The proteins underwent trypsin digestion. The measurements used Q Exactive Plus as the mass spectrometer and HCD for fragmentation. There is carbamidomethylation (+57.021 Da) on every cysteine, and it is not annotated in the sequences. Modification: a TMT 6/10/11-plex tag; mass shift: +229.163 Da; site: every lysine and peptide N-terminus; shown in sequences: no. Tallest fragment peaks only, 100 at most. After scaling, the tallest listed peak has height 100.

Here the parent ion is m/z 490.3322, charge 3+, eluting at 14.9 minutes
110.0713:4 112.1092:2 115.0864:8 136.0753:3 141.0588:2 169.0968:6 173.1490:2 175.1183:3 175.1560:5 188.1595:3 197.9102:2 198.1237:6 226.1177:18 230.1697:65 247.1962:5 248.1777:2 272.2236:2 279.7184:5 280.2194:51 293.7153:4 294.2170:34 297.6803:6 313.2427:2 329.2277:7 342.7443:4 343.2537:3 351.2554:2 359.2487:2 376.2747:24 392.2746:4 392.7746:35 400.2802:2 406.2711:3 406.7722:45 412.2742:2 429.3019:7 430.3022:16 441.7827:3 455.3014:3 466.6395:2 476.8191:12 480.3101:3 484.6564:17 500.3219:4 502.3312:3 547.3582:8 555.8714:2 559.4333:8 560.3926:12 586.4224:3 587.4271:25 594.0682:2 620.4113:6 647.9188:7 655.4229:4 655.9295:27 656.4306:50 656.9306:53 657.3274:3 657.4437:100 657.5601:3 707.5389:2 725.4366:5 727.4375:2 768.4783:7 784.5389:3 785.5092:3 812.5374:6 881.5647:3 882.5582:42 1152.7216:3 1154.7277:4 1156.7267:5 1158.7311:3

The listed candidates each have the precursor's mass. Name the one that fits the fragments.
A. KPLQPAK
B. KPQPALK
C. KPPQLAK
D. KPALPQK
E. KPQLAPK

B: KPQPALK. Ion matches (b and y): 8 for A, 14 for B, 10 for C, 8 for D and 12 for E.

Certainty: 98%
Assigned peaks: int. PA at 169.0968, int. PQ-CO at 198.1237, int. PQ at 226.1177, tag ion at 230.1697, b1^2 at 294.2170, y4^2 at 329.2277, b2^2 at 342.7443, y1-NH3 at 359.2487, y1 at 376.2747, b3^2 at 406.7722, y6^2 at 441.7827, b4^2 at 455.3014, precursor-NH3^3 at 484.6564, b6^2 at 547.3582, a1 at 559.4333, y3 at 560.3926, b1 at 587.4271, y4 at 657.4437, y5-NH3 at 768.4783, a3 at 784.5389, y5 at 785.5092, b3 at 812.5374, y6 at 882.5582